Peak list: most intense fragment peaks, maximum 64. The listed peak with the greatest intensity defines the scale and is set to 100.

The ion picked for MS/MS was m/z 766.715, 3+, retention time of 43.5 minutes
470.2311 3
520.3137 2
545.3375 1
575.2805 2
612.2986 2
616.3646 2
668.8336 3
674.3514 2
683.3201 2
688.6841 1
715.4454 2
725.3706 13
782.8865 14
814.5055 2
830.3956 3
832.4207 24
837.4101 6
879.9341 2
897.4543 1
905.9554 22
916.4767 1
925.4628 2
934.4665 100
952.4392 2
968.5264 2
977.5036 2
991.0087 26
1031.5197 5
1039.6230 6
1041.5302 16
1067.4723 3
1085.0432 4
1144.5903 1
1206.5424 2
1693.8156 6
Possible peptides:
- ESTLGFVDLLRDDYVEK[+27.9949]DR [moderate, 80%]
Fragment matches: 934.47 -> y15²⁺; 991.01 -> y16²⁺; 832.42 -> y13²⁺; 905.96 -> y14²⁺; 1041.53 -> y17²⁺; 782.89 -> y12²⁺; 725.37 -> y11²⁺; 837.41 -> y6; 1085.04 -> y18²⁺; 470.23 -> b5-H2O; 1067.47 -> y8; 668.83 -> y10²⁺; 925.46 -> y15-H2O²⁺; 1206.54 -> y9-NH3; 952.44 -> y7; 575.28 -> y4; 674.35 -> y5

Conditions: The origin of the sample is Arabidopsis thaliana. Conditions of this sample: strain: Col-0; time: 2.5 weeks growth; medium: soil, 16 hour photoperiod. enzyme=trypsin. The instrument in this experiment was Q Exactive.